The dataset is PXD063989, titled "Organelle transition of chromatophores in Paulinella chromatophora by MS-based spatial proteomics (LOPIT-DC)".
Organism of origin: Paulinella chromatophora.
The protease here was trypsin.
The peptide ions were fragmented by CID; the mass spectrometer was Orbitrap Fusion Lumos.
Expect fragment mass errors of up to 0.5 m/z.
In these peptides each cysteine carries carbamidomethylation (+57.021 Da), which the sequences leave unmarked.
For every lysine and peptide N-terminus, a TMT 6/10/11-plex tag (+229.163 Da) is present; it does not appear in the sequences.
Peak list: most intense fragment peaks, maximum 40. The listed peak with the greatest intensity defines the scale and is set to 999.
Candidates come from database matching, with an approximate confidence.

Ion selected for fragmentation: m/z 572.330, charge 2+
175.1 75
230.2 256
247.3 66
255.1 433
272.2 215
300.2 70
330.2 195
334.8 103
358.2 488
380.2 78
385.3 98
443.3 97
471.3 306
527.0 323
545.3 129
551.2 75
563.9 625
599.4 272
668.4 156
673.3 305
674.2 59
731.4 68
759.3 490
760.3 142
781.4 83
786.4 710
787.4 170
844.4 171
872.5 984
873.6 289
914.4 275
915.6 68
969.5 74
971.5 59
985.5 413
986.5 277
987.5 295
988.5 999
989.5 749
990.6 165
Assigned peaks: 175.1 y1; 272.2 y2; 385.3 y3; 545.3 y4; 673.3 y5; 786.4 y6; 358.2 b1; 471.3 b2; 599.4 b3; 759.3 b4; 872.5 b5; 969.5 b6; 255.1 y2-NH3; 330.2 a1; 443.3 a2; 731.4 a4; 844.4 a5; 674.2 y5 13C; 760.3 b4 13C; 787.4 y6 13C; 873.6 b5 13C
Sequence: QIQCLPR (secure)
Explained intensity: 53%; Bonds covered: 6 of 6; Protein: Small ribosomal subunit protein uS14c (rps14, B1X3K0); Residues: 46-52; Neutral mass: 1142.645 Da; Order taken from the database: none